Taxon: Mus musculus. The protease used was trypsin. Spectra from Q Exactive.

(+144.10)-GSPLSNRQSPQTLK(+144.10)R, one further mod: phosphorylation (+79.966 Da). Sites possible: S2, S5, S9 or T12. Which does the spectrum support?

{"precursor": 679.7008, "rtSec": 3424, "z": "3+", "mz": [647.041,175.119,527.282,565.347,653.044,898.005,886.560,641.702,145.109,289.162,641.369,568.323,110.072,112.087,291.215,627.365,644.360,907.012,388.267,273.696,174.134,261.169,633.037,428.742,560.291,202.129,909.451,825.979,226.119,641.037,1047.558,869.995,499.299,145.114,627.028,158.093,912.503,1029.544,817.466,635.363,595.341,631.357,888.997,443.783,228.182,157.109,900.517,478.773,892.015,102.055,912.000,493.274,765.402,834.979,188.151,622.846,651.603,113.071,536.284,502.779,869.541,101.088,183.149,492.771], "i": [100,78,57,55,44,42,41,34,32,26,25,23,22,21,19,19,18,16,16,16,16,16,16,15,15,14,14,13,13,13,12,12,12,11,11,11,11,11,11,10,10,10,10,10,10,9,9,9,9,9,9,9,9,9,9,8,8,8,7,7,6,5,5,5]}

S9 is the site: (+144.10)-GSPLSNRQS(+79.97)PQTLK(+144.10)R. Localization to S9 is in line with y6^2+ at 443.783 and y6 at 886.560; localization to T12 is not. Ion(s) b7^2+ at 428.742 and b8^2+ at 492.771: match for S9, no match for S5. With the modification on S9 there is a fit to b2 at 289.162, b7^2+ at 428.742 and b4 at 499.299; with it on S2 there is not.

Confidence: 95%
Not ruled out: (+144.10)-GSPLS(+79.97)NRQSPQTLK(+144.10)R [5%]
Assignments (first sequence): 647.041 = p-H3PO4^3+ | 175.119 = y1 | 527.282 = y7^2+ | 886.560 = y6 | 145.109 = tag ion | 289.162 = b2 | 568.323 = b5-H2O | 112.087 = imm(R-NH3) | 174.134 = a1 | 261.169 = a2 | 428.742 = b7^2+ | 202.129 = b1 | 825.979 = y13-H3PO4^2+ | 499.299 = b4 | 158.093 = y1-NH3 | 443.783 = y6^2+ | 157.109 = y1-H2O | 869.541 = y6-NH3 | 492.771 = b8^2+